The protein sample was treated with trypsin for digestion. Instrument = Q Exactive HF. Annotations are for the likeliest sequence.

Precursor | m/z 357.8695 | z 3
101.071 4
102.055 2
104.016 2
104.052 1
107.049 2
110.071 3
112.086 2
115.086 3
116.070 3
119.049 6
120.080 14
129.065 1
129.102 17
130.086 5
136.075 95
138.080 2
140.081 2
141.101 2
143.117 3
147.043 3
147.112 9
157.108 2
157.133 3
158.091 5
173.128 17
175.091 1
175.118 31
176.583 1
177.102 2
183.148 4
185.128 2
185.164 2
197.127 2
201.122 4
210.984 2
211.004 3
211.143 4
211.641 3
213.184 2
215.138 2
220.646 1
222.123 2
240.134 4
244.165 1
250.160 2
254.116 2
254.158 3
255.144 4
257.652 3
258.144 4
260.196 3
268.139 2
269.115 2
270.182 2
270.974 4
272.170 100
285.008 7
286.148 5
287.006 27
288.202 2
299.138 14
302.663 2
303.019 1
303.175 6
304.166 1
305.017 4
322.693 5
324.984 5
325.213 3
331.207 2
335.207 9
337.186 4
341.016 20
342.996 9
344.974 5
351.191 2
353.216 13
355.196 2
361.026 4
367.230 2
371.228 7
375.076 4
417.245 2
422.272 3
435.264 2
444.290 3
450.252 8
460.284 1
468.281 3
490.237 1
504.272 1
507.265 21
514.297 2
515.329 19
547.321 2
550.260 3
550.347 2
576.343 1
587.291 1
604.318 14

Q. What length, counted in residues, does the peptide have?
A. The peptide has 9 residues.

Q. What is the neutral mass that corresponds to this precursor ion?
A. Multiplying (m/z − 1.00728) by 3 gives a neutral mass of 1070.587 Da.

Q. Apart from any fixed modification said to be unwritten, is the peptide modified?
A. No, none to report.

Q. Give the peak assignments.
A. 101.071 (imm(Q)); 102.055 (a1); 112.086 (imm(R-NH3)); 120.080 (imm(F)); 157.108 (y1-H2O); 158.091 (y1-NH3); 175.118 (y1); 240.134 (b2-H2O); 258.144 (b2); 286.148 (y2-NH3); 302.663 (y5++); 303.175 (y2); 351.191 (y6++); 353.216 (b3-H2O); 371.228 (b3); 468.281 (b4); 490.237 (y4-NH3); 507.265 (y4); 547.321 (b5-H2O); 587.291 (y5-NH3); 604.318 (y5)

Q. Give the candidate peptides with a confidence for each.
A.
* EKLPPGFQR [0.99]

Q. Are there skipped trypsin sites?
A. Yes: after K2 (1 in all).

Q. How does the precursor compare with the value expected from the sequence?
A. The mass error is -0.6 ppm, as the calculated m/z is 357.8697.

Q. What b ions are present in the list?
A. b2, b3 and b4.

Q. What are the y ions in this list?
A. y1, y2, y4, y5 and y6.